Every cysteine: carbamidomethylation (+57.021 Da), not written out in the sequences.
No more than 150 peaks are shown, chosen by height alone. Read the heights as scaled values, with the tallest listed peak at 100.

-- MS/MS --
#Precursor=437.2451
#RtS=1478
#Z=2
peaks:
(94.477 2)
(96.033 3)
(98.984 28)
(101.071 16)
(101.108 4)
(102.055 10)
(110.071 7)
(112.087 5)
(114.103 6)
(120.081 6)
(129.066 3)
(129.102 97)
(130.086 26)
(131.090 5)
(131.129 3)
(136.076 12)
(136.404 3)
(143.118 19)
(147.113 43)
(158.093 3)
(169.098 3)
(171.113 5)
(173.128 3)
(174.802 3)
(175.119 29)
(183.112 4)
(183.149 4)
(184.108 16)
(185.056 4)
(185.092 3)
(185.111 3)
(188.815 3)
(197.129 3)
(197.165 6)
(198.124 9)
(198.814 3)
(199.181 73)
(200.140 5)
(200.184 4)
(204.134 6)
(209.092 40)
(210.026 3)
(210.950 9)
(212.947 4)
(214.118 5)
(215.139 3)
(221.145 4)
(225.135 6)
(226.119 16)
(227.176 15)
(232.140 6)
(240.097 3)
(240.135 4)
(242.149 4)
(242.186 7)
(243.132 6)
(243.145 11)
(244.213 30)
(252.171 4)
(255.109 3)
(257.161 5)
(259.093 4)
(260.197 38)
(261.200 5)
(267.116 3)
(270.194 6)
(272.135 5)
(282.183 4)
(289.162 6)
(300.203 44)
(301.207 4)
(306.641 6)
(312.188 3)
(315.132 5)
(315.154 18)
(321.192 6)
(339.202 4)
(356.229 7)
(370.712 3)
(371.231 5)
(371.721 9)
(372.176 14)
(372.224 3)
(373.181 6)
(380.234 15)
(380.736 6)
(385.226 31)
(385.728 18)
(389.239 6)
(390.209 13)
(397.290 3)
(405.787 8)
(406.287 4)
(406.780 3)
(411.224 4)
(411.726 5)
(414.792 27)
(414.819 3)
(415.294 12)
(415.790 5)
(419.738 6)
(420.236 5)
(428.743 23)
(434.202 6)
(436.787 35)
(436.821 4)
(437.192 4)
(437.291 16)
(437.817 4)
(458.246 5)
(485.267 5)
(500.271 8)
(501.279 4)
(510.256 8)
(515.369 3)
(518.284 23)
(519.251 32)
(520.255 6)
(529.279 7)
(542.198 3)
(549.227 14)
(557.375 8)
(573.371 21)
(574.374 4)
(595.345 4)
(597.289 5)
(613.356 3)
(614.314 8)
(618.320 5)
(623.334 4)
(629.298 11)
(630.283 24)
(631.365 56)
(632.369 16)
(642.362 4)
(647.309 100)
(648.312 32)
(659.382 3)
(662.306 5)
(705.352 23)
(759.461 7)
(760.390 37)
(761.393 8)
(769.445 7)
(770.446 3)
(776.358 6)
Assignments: imm. Q 101.071 | imm. E 102.055 | imm. R-17 112.087 | y1-17 158.093 | y1 175.119 | a2 199.181 | a2 13C 200.184 | b2 227.176 | y2-17 272.135 | y2 289.162 | y5-18(2+) 315.154 | y3 390.209 | y4 519.251 | y4 13C 520.255 | y5-18 629.298 | y5-17 630.283 | y5 647.309 | y5 13C 648.312 | y6 760.390 | y6 13C 761.393
Plausible peptides:
* LLQETNR | 99%
PTMs: none; Monoisotopic mass: 872.4716 Da; Precursor error: +4.7 ppm; Source protein: Nucleosome assembly protein, putative (EHI_072030, C4M608); Residues: 18-24; Protein's organism: Entamoeba histolytica; Residues the ladder does not order: none
Likely also present: VNIDSDGR/2 at m/z 438.22, with b2 214.118 | y2 232.140 | y4 434.202 | y5 549.227 | y6 662.306 | y7 776.358

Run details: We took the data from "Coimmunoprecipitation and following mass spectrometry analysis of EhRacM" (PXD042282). Sample species: Entamoeba histolytica HM-1:IMSS. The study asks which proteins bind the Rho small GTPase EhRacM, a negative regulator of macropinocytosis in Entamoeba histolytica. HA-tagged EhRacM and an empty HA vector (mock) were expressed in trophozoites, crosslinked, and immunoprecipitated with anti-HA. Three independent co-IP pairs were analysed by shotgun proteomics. Sample details: strain: HM-1:IMSS; material: trophozoites; genotype: empty vector (pEhEx-HA mock); treatment: DSP crosslinking; medium: BIS medium; extract: anti-HA co-immunoprecipitation eluate. The protease used was trypsin. Instrument used: Orbitrap Fusion Lumos.